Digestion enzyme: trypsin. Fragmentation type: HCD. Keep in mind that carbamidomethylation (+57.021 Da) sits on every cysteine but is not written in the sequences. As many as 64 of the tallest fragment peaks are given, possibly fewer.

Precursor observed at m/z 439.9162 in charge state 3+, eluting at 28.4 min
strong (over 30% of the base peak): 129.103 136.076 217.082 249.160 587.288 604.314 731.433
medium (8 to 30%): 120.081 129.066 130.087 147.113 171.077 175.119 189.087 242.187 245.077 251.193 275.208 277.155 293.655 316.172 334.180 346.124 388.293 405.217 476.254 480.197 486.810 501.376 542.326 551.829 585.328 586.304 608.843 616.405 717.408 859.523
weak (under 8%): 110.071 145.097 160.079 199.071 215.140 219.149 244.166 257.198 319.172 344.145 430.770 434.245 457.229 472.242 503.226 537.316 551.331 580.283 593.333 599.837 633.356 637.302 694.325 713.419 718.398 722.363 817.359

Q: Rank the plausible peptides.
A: TDELKN[+0.9840]DLLKK
Conf.: near certain

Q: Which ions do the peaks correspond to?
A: 147.11: y_1, 275.21: y_2, 388.29: y_3, 501.38: y_4, 251.19: y_4^2, 616.41: y_5, 731.43: y_6, 859.52: y_7, 486.81: y_8^2, 551.33: y_9^2, 608.84: y_10^2, 217.08: b_2, 346.12: b_3, 817.36: b_7, 129.10: y_1-H2O, 130.09: y_1-NH3, 257.20: y_2-H2O, 713.42: y_6-H2O, 542.33: y_9-H2O^2, 599.84: y_10-H2O^2, 199.07: b_2-H2O, 189.09: a_2, 434.25: p-NH3^3, 344.15: internal-N[+0.9840]DL, 457.23: internal-N[+0.9840]DLL, 472.24: internal-LKN[+0.9840]D, 551.83: y_9^2 iso1

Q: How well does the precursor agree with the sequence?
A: Referenced to the computed m/z of 439.9135, the error is +6.1 ppm.

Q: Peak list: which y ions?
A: y1, y2, y3, y4, y5, y6, y7, y8, y9 and y10.